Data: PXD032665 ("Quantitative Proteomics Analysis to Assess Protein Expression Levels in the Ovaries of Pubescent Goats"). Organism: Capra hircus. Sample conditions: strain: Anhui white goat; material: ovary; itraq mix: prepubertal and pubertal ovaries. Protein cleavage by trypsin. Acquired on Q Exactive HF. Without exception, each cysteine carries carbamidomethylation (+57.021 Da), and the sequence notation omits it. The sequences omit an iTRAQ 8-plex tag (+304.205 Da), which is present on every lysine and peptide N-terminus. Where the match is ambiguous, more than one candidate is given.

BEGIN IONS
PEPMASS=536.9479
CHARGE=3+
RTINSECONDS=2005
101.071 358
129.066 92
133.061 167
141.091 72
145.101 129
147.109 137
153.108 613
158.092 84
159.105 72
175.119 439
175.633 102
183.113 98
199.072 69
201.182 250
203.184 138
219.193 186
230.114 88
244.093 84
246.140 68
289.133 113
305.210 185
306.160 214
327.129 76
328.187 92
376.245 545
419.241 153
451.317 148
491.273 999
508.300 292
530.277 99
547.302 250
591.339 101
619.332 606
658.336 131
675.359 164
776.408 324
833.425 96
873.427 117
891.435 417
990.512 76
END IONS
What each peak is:
175.119,y1
306.160,y2
419.241,y3
547.302,y4
675.359,y5
776.408,y6
891.435,y7
990.512,y8
376.245,b1
491.273,b2
619.332,b3
833.425,b5
158.092,y1-17
289.133,y2-17
530.277,y4-17
658.336,y5-17
873.427,y7-18
591.339,a3
230.114,internal TQ
244.093,internal DQ
101.071,Q immonium
305.210,tag ion
Putative IDs:
- ADQVDTQQLMR (high, 99%)
PTMs: only the fixed ones; Formula: C59[13C]7H113N20[15N]O23S; Precursor mass error: -1.6 ppm; Explained intensity: 67%; Bonds covered: 10 of 10; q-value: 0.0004; Order not shown by the fragments: none